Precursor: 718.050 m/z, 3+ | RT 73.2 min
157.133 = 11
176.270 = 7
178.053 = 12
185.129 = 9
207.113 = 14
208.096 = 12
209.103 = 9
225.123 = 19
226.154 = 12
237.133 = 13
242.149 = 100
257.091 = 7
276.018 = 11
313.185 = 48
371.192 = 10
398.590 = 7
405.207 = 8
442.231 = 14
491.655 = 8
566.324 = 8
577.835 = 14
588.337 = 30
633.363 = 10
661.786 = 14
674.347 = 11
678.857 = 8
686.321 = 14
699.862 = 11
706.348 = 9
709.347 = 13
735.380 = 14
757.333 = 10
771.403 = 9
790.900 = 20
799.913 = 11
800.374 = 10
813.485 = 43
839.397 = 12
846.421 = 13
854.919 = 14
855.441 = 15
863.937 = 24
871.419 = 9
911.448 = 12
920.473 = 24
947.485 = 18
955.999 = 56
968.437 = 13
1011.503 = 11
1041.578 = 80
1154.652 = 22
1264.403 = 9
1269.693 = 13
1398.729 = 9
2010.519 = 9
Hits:
1. LQALEQAEDLPMPKPDKTK (confident, 99%)
Modified residues: none
Calculated mass: 2151.1246 Da
Matched intensity: 67%
Bonds covered: 10 of 18
Protein match: FeS assembly protein SufD (BATR1942_14265, A0ABM5M137)
Species: Bacillus atrophaeus
Observed mass: 2151.128 Da
Matched peaks:
157.133: internal AL-CO
185.129: internal AL
225.123: b2-NH3
226.154: internal PK
242.149: b2
313.185: b3
371.192: internal LEQ
442.231: internal QALE
577.835: y10++
588.337: y5
699.862: y12++
735.380: y13++
790.900: y14-NH3++
813.485: y7
854.919: y15-H2O++
855.441: y15-NH3++
863.937: y15++
920.473: y16++
947.485: y17-NH3++
955.999: y17++
1011.503: y18-NH3++
1041.578: y9
1154.652: y10
1269.693: y11
1398.729: y12

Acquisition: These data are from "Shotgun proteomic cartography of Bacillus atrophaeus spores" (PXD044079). The sample under study is from Bacillus atrophaeus ATCC 9372. Spore proteins briefly migrated on SDS-PAGE, excised as a single band, trypsin digested, and analysed by LC-MS/MS on a Q Exactive HF. Sample conditions: strain: ATCC 9372; material: spores; extract: SDS-PAGE single band, trypsin digest. Digest: trypsin. Acquisition instrument: Q Exactive HF.